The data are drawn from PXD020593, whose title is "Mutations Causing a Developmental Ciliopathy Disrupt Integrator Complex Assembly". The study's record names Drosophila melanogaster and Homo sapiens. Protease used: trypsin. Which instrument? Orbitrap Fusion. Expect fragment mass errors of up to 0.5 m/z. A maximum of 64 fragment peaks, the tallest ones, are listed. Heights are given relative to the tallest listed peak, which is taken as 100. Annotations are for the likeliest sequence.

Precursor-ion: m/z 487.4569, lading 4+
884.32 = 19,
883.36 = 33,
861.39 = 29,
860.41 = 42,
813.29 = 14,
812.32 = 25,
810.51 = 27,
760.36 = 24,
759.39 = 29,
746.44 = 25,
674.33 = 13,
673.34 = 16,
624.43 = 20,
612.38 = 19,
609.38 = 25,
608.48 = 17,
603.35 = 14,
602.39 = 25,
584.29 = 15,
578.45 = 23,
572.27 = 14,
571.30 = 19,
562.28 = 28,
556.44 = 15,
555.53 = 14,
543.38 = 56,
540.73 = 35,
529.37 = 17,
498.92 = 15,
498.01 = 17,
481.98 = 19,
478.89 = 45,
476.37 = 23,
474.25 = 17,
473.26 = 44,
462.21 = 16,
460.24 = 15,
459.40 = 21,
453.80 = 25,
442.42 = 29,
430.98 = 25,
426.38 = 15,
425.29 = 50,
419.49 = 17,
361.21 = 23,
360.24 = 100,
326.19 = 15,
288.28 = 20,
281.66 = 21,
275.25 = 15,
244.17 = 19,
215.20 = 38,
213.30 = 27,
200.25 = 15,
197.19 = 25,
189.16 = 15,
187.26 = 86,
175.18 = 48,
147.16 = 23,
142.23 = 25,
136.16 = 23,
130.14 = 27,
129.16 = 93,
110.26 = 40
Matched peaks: {"175.18": "y1 +R", "360.24": "y3 +GQ", "473.26": "y4 +L", "602.39": "y5 +E", "478.89": "b8²⁺", "543.38": "b9²⁺ +E", "673.34": "b11²⁺ +ME", "571.30": "b5-H2O", "189.16": "a2", "110.26": "immonium H", "361.21": "y3 M+1", "474.25": "y4 M+1"}
Suggested sequence: SEKDEHDDEMEELGQR
Conf.: confident
Formula: C76H119N23O35S | Monoisotopic mass: 1945.7960 Da | Share of listed intensity explained: 26% | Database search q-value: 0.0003 | Protein match: Regulatory protein zeste (prod, Q7JNE1) | Protein positions: 124-139 | Species: Drosophila melanogaster | Precursor neutral mass: 1945.798 Da | Residues whose order the peaks leave open: S1-D8, M10-E11, G14-Q15